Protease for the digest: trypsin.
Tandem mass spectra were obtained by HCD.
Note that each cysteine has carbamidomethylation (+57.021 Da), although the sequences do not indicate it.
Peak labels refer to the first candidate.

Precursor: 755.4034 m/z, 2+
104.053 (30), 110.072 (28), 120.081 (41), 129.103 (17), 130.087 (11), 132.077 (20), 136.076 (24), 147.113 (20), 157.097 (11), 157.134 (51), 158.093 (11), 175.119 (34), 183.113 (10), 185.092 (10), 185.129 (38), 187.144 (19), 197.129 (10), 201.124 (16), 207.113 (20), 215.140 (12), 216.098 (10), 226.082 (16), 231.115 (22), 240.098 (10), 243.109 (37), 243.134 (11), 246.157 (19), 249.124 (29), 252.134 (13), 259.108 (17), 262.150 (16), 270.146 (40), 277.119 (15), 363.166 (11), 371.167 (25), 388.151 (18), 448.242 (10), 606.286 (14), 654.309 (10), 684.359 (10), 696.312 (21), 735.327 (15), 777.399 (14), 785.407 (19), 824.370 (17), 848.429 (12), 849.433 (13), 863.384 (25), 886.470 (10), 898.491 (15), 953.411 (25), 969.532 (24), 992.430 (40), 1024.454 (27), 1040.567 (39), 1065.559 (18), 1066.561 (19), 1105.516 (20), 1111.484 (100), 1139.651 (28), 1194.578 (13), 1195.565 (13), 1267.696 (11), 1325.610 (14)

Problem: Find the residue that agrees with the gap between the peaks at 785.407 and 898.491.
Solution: With a residue mass of 113.084, leucine or isoleucine (L/I) matches the gap of 113.084.

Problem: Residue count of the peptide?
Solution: The peptide is 13 residues long.

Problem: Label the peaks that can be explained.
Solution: 175.119 is y1, 684.359 is y5, 785.407 is y6, 898.491 is y7, 969.532 is y8, 1040.567 is y9, 1267.696 is y11, 243.109 is b2, 371.167 is b3, 158.093 is y1-NH3, 226.082 is b2-NH3, 104.053 is imm. M, 110.072 is imm. H

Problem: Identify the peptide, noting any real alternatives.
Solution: NQQVAALTHQMIR (confident)

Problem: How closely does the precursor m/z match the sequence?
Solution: Error +2.7 ppm vs. calculated m/z 755.4014.

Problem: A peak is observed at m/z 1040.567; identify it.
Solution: m/z 1040.567 is due to y9, that is, the last 9 residues (AALTHQMIR), charge 1+.

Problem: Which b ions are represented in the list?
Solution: b2 and b3.

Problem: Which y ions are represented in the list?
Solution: y1, y5, y6, y7, y8, y9 and y11.